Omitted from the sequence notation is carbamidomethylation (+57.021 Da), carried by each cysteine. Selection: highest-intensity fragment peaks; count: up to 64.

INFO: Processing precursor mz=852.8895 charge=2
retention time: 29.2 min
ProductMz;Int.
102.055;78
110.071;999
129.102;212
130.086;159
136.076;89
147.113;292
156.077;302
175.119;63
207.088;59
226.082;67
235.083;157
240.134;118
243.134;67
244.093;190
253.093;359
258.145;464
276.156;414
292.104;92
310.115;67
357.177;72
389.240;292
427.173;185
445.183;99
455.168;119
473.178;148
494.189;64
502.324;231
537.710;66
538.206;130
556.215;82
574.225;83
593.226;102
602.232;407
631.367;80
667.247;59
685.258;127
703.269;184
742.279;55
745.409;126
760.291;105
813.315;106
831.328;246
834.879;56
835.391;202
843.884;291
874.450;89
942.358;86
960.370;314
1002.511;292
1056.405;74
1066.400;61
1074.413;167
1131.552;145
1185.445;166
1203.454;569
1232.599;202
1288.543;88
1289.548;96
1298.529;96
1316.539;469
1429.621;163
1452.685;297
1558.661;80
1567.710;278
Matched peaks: E immonium (102.055); H immonium (110.071); y1-H2O (129.102); y1-NH3 (130.086); Y immonium (136.076); y1 (147.113); int(EN-H2O) (226.082); b2-H2O (235.083); int(EL) (243.134); int(EN) (244.093); b2 (253.093); y2-H2O (258.145); y2 (276.156); b3-H2O (292.104); b3 (310.115); int(NEL) (357.177); y3 (389.240); a4 (445.183); b4-H2O (455.168); b4 (473.178); y4 (502.324); b10++ (537.710); b5-H2O (556.215); b5 (574.225); b11-H2O++ (593.226); b11++ (602.232); y5 (631.367); b6-H2O (685.258); b6 (703.269); b7-H2O (742.279); y6 (745.409); b7 (760.291); b8-H2O (813.315); b8 (831.328); precursor-H2O++ (843.884); y7 (874.450); b9-H2O (942.358); b9 (960.370); y9 (1002.511); b10-H2O (1056.405); b10 (1074.413); y10 (1131.552); b11-H2O (1185.445); b11 (1203.454); y11 (1232.599); a12 (1288.543); a12 13C (1289.548); b12-H2O (1298.529); b12 (1316.539); b13 (1429.621); y13 (1452.685); b14 (1558.661); y14 (1567.710)
Potential peptides:
#1 HN[Deamidated]GYTEGAENELIEK - 99%
Modifications: deamidation on N2; Cleavages seen: 14 of 14; Measured neutral mass: 1703.764 Da; Order not fixed by the main ion series: none

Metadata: Taxonomy: Prevotella intermedia ATCC 25611 = DSM 20706. Sample conditions: strain: ATCC 25611. For digestion, trypsin was used. Instrument = Orbitrap Fusion Lumos.